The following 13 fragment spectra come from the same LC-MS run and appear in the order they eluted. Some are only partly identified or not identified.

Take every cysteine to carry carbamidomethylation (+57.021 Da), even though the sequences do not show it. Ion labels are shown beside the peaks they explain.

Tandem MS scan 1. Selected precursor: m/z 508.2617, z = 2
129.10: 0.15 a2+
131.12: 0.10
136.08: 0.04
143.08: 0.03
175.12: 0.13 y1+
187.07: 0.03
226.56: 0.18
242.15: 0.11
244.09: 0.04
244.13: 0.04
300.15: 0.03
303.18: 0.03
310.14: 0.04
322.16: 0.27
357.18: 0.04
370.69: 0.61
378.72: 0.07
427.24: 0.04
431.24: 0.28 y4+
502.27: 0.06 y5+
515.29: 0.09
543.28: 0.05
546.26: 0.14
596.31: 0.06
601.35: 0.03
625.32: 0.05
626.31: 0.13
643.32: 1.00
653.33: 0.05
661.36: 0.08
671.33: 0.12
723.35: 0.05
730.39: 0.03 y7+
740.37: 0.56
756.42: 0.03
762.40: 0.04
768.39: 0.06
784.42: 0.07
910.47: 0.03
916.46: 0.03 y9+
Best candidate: VGEEVAAANR (0.90)

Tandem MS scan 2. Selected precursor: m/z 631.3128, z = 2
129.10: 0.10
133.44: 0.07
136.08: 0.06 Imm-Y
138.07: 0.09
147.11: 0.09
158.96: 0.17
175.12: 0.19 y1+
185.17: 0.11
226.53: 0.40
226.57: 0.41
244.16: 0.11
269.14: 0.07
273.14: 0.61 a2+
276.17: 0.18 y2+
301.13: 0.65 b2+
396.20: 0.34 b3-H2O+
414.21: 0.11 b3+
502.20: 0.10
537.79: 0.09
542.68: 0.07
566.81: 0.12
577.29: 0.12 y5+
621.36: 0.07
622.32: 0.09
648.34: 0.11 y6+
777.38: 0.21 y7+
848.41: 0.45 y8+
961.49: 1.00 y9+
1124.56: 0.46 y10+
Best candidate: HYLAEAATETR (0.99)

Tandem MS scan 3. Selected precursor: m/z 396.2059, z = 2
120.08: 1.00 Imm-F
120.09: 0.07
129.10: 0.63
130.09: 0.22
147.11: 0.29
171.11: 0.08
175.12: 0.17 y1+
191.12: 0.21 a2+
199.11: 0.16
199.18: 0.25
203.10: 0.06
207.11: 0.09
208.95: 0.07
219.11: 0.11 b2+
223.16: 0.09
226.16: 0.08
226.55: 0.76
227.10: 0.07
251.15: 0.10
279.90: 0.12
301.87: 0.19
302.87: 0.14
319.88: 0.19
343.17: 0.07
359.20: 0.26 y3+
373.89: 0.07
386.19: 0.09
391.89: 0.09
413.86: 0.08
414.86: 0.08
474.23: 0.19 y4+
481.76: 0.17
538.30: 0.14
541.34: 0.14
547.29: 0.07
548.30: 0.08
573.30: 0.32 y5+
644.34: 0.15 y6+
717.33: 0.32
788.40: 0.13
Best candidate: FAVDSPR (0.99)

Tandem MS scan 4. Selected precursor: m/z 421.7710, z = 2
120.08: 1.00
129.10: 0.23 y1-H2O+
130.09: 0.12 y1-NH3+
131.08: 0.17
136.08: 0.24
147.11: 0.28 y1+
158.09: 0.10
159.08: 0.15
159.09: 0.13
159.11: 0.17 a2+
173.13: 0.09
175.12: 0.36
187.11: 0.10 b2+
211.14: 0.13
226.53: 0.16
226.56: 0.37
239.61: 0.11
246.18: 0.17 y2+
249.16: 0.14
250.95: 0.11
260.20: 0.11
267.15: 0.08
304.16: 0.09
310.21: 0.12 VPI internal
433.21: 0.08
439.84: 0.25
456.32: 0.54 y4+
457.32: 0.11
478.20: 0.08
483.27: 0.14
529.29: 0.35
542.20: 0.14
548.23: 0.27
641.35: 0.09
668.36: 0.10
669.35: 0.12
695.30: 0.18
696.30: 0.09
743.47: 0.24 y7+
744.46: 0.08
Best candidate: VSTVPIVK (0.99)

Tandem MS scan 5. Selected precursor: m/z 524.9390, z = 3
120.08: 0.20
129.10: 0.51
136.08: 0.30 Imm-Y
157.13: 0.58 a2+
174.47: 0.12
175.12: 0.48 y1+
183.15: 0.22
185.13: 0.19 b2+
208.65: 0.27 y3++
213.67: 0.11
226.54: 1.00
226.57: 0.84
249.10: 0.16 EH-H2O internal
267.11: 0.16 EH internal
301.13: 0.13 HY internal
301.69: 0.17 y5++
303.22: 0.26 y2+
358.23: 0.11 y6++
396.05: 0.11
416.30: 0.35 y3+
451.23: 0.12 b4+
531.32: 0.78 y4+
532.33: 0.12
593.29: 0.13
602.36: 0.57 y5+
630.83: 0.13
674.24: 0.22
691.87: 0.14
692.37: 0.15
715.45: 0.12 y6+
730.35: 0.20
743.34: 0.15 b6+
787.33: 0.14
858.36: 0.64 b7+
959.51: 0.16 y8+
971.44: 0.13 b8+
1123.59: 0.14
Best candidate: ALEHYEDLADIKR (0.99)

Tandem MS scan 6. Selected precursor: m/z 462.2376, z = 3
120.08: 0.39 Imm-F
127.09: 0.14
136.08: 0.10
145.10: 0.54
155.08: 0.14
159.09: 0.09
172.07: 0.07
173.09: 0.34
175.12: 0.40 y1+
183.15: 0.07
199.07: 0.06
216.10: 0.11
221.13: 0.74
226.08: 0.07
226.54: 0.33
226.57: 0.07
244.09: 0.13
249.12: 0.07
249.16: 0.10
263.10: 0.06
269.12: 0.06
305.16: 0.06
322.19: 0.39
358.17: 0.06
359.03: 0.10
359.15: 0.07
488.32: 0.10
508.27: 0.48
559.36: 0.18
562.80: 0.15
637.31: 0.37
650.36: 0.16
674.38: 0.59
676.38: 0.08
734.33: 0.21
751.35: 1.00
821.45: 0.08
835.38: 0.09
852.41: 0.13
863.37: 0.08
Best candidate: QAFDQAAEHLVR (0.60)
Likely also present: TFDATVIR [z=2] - b2+ 249.12, y4+ 488.32, y5+ 559.36, y6+ 674.38, y7+ 821.45

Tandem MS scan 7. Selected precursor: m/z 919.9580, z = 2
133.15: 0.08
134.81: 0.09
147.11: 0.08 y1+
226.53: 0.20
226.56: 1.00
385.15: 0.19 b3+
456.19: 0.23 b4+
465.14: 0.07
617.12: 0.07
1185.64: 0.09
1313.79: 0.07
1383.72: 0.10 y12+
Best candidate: (pyro)-QCLAAQADVREPEQLK (0.60)

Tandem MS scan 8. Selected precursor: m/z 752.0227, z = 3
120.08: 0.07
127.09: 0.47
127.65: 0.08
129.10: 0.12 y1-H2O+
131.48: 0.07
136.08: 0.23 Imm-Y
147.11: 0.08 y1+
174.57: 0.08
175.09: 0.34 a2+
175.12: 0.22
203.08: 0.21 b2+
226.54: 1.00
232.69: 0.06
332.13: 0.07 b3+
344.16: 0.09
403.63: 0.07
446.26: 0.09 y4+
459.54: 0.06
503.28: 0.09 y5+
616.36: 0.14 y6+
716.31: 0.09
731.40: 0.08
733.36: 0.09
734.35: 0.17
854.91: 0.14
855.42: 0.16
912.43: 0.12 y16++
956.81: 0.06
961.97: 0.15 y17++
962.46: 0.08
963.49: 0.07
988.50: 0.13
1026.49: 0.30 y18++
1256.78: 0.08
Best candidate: AMEVDERPTETYTDIGGLEK (0.90)

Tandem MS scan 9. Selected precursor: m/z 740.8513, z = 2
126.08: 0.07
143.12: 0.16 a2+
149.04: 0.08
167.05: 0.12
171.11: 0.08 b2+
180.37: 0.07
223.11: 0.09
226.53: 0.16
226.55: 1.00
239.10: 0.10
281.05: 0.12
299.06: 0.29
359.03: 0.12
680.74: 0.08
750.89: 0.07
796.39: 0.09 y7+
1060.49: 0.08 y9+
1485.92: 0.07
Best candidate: GISYTYFTTDNAK (0.90)

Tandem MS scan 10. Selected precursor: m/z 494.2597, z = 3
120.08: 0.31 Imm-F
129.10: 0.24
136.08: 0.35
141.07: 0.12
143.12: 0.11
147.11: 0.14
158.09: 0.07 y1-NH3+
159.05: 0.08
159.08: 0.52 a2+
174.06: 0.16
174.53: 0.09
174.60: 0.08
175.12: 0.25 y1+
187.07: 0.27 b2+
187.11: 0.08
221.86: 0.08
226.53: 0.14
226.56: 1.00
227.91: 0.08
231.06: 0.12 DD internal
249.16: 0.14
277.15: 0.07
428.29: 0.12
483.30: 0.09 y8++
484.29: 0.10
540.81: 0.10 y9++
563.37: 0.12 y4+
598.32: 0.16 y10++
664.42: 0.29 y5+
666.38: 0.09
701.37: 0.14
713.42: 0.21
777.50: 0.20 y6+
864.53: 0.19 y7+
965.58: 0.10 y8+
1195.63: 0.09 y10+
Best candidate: DAVDDTSLTFLKR (0.99)

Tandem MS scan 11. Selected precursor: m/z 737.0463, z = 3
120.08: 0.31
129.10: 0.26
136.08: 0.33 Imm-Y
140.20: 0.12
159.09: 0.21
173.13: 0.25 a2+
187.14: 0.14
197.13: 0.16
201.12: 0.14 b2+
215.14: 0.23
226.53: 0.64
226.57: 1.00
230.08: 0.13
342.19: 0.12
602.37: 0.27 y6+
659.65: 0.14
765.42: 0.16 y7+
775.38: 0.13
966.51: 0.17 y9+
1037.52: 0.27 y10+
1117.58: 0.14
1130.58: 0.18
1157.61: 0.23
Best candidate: LSPLADQGGYAVASNYGSLVAR (0.60)

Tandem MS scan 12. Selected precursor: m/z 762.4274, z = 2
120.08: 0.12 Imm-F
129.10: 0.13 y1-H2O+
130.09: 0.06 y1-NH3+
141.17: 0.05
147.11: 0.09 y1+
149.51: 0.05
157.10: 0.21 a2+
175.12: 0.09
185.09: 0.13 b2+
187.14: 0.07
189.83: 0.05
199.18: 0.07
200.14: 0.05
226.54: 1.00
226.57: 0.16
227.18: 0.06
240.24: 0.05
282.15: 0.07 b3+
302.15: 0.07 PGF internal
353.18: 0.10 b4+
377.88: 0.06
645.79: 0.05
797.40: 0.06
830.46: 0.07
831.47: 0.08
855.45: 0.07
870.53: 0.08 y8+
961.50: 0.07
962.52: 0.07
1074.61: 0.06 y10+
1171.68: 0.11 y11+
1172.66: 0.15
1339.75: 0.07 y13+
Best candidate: SPPAPGFPTELLVAK (0.90)

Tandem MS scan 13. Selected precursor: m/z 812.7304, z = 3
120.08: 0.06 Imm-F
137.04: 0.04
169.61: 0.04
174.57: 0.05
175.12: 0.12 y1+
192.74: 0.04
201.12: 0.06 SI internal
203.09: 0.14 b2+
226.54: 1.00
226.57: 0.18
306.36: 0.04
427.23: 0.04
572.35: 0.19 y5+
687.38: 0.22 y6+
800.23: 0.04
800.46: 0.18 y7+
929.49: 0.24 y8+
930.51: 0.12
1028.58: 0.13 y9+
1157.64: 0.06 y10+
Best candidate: AMMPFSIVGSEEEVEIDGQLVR (0.90)

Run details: Material from Fomitopsis pinicola was analysed. Peptides were generated by digestion with trypsin. What were the spectra measured on? Orbitrap Exploris 480.